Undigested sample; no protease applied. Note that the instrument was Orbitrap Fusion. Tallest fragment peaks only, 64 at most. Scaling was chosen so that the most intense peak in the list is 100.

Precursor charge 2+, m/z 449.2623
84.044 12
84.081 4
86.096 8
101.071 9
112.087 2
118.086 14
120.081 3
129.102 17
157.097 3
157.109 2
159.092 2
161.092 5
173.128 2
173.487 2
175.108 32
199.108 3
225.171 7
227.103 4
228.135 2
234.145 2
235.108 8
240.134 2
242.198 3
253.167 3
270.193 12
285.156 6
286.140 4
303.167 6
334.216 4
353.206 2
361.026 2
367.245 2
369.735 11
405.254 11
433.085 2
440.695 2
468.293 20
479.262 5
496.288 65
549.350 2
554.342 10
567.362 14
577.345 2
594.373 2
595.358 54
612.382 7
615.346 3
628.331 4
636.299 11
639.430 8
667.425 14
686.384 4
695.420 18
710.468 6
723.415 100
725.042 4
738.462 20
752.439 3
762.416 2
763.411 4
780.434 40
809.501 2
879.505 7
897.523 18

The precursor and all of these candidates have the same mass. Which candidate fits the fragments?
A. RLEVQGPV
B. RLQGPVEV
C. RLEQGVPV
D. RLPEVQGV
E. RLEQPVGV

Answer: D
Count of matched b and y ions: 4 for A, 4 for B, 4 for C, 10 for D and 6 for E.

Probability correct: 99%
Annotated peaks:
m/z 723.415: b6
m/z 496.288: b4
m/z 595.358: b5
m/z 780.434: b7
m/z 175.108: y2
m/z 468.293: a4
m/z 695.420: a6
m/z 118.086: y1
m/z 567.362: a5
m/z 270.193: b2
m/z 84.044: Imm-E-H2O
m/z 101.071: Imm-Q
m/z 86.096: Imm-L/I
m/z 285.156: y3-H2O
m/z 303.167: y3
m/z 479.262: b4-NH3
m/z 286.140: y3-NH3
m/z 628.331: y6
m/z 763.411: b7-NH3
m/z 227.103: internal PE
m/z 752.439: a7
m/z 242.198: a2
m/z 157.097: y2-H2O
m/z 253.167: b2-NH3
m/z 199.108: internal PE-CO
m/z 367.245: b3
m/z 577.345: b5-H2O
m/z 240.134: b4-NH3++
m/z 112.087: Imm-R-NH3
m/z 353.206: b6-H2O++
m/z 228.135: internal VQ